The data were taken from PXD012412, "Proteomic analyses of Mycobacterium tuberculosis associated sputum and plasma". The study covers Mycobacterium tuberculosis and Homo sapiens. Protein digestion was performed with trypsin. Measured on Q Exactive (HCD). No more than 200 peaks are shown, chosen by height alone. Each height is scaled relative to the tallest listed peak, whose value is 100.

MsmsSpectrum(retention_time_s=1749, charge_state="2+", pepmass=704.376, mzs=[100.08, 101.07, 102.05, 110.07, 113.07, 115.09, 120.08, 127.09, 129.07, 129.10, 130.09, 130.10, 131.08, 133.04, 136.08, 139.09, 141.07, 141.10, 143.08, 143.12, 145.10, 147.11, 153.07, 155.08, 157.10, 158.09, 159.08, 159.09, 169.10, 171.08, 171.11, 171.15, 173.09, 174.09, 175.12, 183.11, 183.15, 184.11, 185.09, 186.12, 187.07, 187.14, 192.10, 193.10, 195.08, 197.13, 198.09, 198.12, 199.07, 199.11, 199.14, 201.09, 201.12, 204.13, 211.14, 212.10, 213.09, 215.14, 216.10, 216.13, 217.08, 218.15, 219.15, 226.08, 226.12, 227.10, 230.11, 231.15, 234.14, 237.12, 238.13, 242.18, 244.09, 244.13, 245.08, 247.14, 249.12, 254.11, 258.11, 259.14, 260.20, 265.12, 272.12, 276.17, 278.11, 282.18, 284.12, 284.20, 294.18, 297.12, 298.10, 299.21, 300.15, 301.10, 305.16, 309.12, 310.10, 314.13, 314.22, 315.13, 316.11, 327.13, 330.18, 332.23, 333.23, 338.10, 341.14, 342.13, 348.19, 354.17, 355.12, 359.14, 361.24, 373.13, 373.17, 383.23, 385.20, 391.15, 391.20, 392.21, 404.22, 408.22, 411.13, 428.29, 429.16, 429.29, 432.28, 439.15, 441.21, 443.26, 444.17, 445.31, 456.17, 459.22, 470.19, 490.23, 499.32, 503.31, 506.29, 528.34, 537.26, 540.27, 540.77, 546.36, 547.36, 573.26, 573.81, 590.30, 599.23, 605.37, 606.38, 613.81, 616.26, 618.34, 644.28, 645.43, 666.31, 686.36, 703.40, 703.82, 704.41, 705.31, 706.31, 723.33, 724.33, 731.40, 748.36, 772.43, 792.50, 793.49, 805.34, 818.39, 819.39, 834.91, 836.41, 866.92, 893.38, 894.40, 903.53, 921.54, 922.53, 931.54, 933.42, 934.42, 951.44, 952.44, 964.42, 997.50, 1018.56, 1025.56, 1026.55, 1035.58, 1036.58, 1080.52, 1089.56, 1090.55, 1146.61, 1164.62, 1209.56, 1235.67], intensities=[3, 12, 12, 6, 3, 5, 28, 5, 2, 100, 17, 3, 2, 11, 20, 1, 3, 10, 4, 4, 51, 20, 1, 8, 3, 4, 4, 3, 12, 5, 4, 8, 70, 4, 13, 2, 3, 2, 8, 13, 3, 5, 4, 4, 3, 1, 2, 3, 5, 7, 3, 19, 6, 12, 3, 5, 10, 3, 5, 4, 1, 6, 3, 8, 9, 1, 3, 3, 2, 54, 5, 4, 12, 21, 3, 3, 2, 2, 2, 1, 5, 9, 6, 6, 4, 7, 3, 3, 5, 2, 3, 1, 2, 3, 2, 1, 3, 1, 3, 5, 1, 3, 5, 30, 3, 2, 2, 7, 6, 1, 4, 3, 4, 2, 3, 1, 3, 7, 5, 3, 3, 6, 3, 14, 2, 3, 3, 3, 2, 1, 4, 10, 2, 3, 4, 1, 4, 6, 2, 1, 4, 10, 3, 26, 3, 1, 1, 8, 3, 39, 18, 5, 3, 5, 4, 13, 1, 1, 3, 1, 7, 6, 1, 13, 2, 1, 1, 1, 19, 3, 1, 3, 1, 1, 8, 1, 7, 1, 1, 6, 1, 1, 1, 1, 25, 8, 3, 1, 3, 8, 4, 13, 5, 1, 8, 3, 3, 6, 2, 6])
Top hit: TAAENEFVTLK[+57.0215]K
Estimated probability: 0.75
Not ruled out: another sequence or form [0.25]
Measured neutral mass: 1406.737 Da
Peak annotations: y1-H2O+ = 129.10 | b2+ = 173.09 | a2+ = 145.10 | y2+ = 332.23 | imm(F) = 120.08 | y4+ = 546.36 | b3+ = 244.13 | y1+ = 147.11 | y6+ = 792.50 | y1-NH3+ = 130.09 | y3-NH3+ = 428.29 | y8+ = 1035.58 | y5+ = 645.43 | imm(E) = 102.05 | y3+ = 445.31 | b3-H2O+ = 226.12 | b2-H2O+ = 155.08 | y7+ = 921.54 | y9+ = 1164.62 | y10+ = 1235.67 | int AAE = 272.12 | int FVT = 348.19 | int FVT-H2O = 330.18 | int AEN = 315.13 | y10++ = 618.34 | y8+ isotope = 1036.58 | int VTLK[+57.0215] = 499.32 | b2+ isotope = 174.09 | int AENE = 444.17 | a3+ = 216.13 | b5-NH3+ = 470.19 | y3-NH3+ isotope = 429.29 | b6-NH3+ = 599.23 | y1-H2O+ isotope = 130.10 | b4+ = 373.17 | y6+ isotope = 793.49 | y4+ isotope = 547.36 | y2-H2O+ = 314.22 | y9-H2O+ = 1146.61 | y2+ isotope = 333.23 | b6+ = 616.26 | y8-NH3+ = 1018.56 | int AAE-H2O = 254.11 | int AEN-H2O = 297.12 | y7-H2O+ = 903.53 | y9-H2O++ = 573.81 | y4-H2O+ = 528.34 | int NEFV = 490.23